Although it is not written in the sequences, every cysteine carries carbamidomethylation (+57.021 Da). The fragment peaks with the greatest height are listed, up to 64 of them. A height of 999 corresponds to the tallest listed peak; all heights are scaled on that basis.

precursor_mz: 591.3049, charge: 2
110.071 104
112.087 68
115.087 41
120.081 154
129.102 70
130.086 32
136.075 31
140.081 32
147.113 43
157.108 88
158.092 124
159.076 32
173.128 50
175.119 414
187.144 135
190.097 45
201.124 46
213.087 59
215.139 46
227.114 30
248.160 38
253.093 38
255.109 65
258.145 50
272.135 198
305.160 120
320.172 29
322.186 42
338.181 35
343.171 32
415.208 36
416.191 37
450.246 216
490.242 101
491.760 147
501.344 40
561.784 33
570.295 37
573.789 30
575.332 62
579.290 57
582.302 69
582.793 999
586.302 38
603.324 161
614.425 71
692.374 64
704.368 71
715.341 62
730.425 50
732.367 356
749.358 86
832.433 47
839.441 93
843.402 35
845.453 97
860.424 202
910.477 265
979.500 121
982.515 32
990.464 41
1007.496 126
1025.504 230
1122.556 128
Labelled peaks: [(175.119, "y1 +R"), (322.186, "y2 +F"), (450.246, "y3 +Q"), (579.290, "y4 +E"), (692.374, "y5 +L"), (839.441, "y6 +F"), (910.477, "y7 +A"), (1025.504, "y8 +D"), (272.135, "b2 +RD"), (343.171, "b3 +A"), (490.242, "b4 +F"), (603.324, "b5 +L"), (732.367, "b6 +E"), (860.424, "b7 +Q"), (1007.496, "b8 +F"), (157.108, "y1-H2O"), (158.092, "y1-NH3"), (305.160, "y2-NH3"), (255.109, "b2-NH3"), (586.302, "b5-NH3"), (715.341, "b6-NH3"), (843.402, "b7-NH3"), (990.464, "b8-NH3"), (575.332, "a5"), (704.368, "a6"), (832.433, "a7"), (979.500, "a8"), (582.302, "prec-H2O²⁺"), (582.793, "prec-NH3²⁺"), (112.087, "imm. R-NH3"), (120.081, "imm. F")]
Hits:
- RDAFLEQFR	very strong
Error: -3.1 ppm
Explained intensity: 72%
Cleavages seen: 8 of 8
Protein match: Tubulin gamma-2 chain (TUBG2, Q9NRH3)
Residues: 401-409

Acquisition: Material from Homo sapiens was analysed. The protein sample was treated with trypsin for digestion. Which fragmentation method? HCD.